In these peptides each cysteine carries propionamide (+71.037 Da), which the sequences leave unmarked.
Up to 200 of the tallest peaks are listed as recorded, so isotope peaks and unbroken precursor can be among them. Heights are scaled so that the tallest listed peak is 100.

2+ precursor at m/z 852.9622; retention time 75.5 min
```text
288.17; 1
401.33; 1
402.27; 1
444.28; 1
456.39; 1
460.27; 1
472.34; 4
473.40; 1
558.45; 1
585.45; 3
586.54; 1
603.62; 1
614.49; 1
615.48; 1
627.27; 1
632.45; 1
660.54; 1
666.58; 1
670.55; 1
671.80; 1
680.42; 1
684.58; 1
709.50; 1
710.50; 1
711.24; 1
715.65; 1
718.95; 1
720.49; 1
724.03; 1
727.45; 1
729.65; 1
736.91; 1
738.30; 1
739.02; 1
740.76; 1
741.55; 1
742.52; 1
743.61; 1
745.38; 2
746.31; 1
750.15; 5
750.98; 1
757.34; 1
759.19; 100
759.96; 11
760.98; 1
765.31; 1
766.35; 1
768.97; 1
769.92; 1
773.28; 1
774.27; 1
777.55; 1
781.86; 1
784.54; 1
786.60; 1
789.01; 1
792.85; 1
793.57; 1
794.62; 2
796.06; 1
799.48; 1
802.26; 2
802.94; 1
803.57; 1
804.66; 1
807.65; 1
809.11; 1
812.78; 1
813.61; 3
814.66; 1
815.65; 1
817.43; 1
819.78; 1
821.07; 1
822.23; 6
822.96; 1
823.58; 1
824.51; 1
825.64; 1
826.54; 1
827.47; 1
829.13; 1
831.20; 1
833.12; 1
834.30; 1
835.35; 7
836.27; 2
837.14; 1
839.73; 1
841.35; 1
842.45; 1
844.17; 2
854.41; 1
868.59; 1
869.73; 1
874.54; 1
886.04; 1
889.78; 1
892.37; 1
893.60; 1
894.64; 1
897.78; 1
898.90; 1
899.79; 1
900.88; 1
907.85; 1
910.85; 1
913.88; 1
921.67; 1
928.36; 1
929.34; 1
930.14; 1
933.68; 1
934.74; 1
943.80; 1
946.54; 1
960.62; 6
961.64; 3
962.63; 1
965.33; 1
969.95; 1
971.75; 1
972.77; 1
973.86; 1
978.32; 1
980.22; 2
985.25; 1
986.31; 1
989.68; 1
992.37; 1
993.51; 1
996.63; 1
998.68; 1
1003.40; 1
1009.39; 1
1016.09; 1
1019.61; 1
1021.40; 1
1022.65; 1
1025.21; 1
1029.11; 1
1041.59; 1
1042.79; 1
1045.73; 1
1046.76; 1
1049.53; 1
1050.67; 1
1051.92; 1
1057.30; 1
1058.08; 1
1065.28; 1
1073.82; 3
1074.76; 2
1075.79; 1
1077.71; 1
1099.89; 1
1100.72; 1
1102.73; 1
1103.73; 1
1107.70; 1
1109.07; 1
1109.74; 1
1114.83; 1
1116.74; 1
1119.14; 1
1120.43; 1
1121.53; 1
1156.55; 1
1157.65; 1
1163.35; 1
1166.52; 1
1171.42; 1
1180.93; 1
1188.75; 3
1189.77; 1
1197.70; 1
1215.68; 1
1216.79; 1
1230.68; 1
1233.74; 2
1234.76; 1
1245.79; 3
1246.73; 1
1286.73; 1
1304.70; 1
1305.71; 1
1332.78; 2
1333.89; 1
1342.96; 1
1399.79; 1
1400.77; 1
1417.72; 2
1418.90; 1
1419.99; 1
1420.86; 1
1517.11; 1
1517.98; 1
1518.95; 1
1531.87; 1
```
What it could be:
- TSPSSGDIFEVLAILR | 0.99
Modifications: none | Molecular formula: C76H125N19O25 | Bonds covered: 8 of 15 | Precursor neutral mass: 1703.910 Da | Stretches of unproven order: T1-S2, P3-S5, E10-V11, A13-R16
Peak identities: y4 472.34, y5 585.45, y7 813.61, y8 960.62, y9 1073.82, y10 1188.75, y11 1245.79, y14 2+ 759.19, y14-H2O 2+ 750.15, y4 iso1 473.40, y5 iso1 586.54, y7 iso1 814.66, y8 iso1 961.64, y10 iso1 1189.77, y11 iso1 1246.73

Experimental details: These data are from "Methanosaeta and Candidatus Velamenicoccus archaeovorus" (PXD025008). Sample details: run type: fraction series; organism: Methanosaeta and Candidatus Velamenicoccus archaeovorus (enrichment culture); material: cells; medium: methanogenic medium with limonene as carbon source; fraction: gel slice 01. Peptides were generated by digestion with trypsin. For these measurements the instrument was LTQ Orbitrap Velos and fragmentation was done by CID. Fragment m/z values are accurate only to about 0.5.